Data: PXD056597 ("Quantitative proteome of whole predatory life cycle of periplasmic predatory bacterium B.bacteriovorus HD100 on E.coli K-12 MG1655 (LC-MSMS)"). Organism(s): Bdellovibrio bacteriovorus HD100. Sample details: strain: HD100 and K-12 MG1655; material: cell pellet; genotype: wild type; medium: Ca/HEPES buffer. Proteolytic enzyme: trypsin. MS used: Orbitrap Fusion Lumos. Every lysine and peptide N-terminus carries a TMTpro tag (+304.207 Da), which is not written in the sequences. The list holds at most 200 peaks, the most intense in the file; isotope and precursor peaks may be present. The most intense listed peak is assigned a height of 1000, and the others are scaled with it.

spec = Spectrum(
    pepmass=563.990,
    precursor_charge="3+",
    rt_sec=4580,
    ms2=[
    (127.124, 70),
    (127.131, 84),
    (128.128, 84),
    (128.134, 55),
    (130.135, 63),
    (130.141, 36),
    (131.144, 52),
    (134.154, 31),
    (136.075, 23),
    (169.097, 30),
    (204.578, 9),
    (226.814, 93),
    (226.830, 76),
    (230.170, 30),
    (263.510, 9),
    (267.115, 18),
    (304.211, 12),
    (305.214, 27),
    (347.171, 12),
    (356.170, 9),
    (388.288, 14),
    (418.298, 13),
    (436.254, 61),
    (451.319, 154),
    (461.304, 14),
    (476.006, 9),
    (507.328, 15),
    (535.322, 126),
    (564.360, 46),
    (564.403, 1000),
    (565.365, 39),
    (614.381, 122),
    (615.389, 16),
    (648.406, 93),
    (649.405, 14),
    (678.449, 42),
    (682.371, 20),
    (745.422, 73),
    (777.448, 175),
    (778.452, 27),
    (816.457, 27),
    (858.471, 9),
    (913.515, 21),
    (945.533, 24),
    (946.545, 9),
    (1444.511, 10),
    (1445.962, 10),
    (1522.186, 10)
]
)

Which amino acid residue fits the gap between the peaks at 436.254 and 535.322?
Subtraction gives 99.068, which matches the residue mass of valine (V) (99.068).

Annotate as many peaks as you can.
451.319 y1+, 614.381 y2+, 745.422 y3+, 816.457 y4+, 913.515 y5+, 436.254 b1+, 535.322 b2+, 648.406 b3+, 777.448 b4+, 945.533 b6+, 507.328 a2+, 169.097 int PA, 136.075 imm Y, 305.214 whole tag, 127.124 tag reporter, 127.131 tag reporter, 128.128 tag reporter, 128.134 tag reporter, 130.135 tag reporter, 130.141 tag reporter, 131.144 tag reporter, 134.154 tag reporter, 615.389 y2+ isotope, 649.405 b3+ isotope, 778.452 b4+ isotope

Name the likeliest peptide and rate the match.
MVLEPAMYK (confidence 99%)

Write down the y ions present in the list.
y1, y2, y3, y4 and y5.

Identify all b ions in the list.
b1, b2, b3, b4 and b6.

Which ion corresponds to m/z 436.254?
The annotation at m/z 436.254 is b1+, which stands for the first residue (M), charge 1+.